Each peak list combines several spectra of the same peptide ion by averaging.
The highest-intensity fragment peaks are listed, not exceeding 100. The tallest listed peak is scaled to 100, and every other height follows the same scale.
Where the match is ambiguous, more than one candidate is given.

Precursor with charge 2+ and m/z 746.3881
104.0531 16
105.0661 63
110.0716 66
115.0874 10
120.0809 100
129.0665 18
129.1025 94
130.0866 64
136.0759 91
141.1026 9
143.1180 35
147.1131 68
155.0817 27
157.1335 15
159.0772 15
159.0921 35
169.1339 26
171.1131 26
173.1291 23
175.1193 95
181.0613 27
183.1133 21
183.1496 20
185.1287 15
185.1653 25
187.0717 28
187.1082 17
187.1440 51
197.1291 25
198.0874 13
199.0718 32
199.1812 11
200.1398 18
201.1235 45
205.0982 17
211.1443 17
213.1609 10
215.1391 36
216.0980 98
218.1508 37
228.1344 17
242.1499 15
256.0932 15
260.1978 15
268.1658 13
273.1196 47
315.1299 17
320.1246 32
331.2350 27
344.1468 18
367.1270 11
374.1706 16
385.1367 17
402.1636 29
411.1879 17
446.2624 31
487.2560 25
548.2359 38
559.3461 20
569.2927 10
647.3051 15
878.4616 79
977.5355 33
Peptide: SQGELVGFDIDLAK
Estimated probability: 0.99
Theoretical neutral mass: 1490.7617 Da
Intensity explained: 47%
Bonds covered: 10 of 13
From protein: Histidine-binding periplasmic protein (hisJ, P0AEU0)
Residues: 44-57
Stretches of unproven order: S1-Q2, G7-D9
Fragment ions: F immonium = 120.08, y1-H2O = 129.10, y1-NH3 = 130.09, y1 = 147.11, b2-H2O = 198.09, b2-NH3 = 199.07, y2-H2O = 200.14, y2-NH3 = 201.12, b2 = 216.10, y2 = 218.15, b3-NH3 = 256.09, b3 = 273.12, internal-QGE = 315.13, internal-GFD = 320.12, y3 = 331.24, internal-DID = 344.15, a4 = 374.17, b4-NH3 = 385.14, b4 = 402.16, y4 = 446.26, y5 = 559.35, y8 = 878.46, y9 = 977.54

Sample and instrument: The sample is from Escherichia coli. The data were collected using HCD fragmentation.